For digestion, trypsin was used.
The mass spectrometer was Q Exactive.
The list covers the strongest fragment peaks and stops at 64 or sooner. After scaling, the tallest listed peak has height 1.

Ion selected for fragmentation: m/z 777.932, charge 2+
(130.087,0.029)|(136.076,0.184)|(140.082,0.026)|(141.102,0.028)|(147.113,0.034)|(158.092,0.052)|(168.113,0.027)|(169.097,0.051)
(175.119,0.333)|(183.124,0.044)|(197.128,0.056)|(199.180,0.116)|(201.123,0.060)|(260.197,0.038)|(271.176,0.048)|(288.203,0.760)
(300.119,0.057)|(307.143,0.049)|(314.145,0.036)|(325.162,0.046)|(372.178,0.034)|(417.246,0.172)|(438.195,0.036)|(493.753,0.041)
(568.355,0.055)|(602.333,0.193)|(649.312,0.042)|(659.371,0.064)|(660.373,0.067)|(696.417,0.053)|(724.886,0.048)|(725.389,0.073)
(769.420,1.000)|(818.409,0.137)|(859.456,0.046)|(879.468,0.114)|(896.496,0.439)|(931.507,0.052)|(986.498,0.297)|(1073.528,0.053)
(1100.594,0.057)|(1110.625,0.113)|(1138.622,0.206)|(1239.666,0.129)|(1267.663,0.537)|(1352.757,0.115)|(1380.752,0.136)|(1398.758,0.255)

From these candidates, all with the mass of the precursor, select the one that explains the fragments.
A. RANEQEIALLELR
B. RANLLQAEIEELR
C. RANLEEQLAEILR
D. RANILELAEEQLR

B = RANLLQAEIEELR.

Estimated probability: 99%
Explained peaks: prec-NH3 2+ at 769.420, y2 at 288.203, b11 at 1267.663, b8 at 896.496, y1 at 175.119, y12 at 1398.758, b10 at 1138.622, y3 at 417.246, b12 at 1380.752, a11 at 1239.666, a12 at 1352.757, b8-NH3 at 879.468, a10 at 1110.625, y5 at 659.371, y9 at 1100.594, b5 at 568.355, b6 at 696.417, y1-NH3 at 158.092, y2-NH3 at 271.176, b3-NH3 at 325.162, y7 at 859.456, int EIE at 372.178